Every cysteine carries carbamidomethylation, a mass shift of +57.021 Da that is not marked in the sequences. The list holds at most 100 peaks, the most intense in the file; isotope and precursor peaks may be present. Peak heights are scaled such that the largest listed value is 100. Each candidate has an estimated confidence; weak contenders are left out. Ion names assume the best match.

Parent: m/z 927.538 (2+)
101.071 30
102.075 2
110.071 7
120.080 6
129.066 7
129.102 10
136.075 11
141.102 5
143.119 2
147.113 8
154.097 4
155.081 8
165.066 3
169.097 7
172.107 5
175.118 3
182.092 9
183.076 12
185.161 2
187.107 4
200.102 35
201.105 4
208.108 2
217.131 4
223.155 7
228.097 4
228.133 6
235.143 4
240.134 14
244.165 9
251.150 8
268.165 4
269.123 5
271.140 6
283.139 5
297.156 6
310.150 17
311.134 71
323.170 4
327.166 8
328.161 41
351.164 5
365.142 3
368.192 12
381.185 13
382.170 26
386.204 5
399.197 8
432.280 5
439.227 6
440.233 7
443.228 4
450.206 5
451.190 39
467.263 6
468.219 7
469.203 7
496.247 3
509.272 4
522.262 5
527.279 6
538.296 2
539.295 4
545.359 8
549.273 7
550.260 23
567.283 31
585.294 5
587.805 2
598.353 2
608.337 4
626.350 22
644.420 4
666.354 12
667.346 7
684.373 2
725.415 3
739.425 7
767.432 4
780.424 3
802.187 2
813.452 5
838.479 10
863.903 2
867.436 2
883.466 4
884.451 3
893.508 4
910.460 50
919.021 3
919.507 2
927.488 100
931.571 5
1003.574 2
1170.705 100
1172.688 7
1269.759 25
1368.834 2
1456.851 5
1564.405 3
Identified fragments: a1+ at 101.071, a1+ 13C at 102.075, y1-H2O+ at 129.102, int PA-CO at 141.102, y1+ at 147.113, int PA at 169.097, a2+ at 172.107, b2-H2O+ at 182.092, b2-NH3+ at 183.076, int SV at 187.107, b2+ at 200.102, b2+ 13C at 201.105, int PAA at 240.134, int VPA at 268.165, int AQA at 271.140, b3-H2O+ at 310.150, b3-NH3+ at 311.134, int PAAS at 327.166, b3+ at 328.161, b4-H2O+ at 381.185, b4-NH3+ at 382.170, int QASV at 386.204, b4+ at 399.197, y4+ at 432.280, b5-H2O+ at 468.219, b5-NH3+ at 469.203, int PAASSL at 527.279, y5+ at 545.359, b6-H2O+ at 567.283, b6+ at 585.294, y6+ at 644.420, b7-H2O+ at 666.354, b7-NH3+ at 667.346, b7+ at 684.373, precursor-NH3++ at 919.021, y9+ at 931.571, y12+ at 1170.705, y13+ at 1269.759, y14+ at 1368.834
Proposed peptide: QAQASVVPAASSLVITALK (99%)
PTMs: none
Calculated mass: 1853.0622 Da
Matched intensity: 54%
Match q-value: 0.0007
Order not fixed by the main ion series: Q1-A2, P8-A10, S11-L13, T16-L18

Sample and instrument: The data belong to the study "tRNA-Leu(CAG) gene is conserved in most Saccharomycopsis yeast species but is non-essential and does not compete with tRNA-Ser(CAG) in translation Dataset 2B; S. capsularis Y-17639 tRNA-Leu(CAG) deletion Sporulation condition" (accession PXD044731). The material is from Saccharomycopsis capsularis. Recorded for this sample: strain: NRRL Y-17639; genotype: tRNA-Leu(CAG) deletion; material: cells; treatment: sporulation condition; medium: YM agar; time: 24 days at 25 °C. Protease used: trypsin. The instrument in this experiment was Q Exactive. Where isotope peaks gave a fragment's charge, it was converted to its singly charged m/z.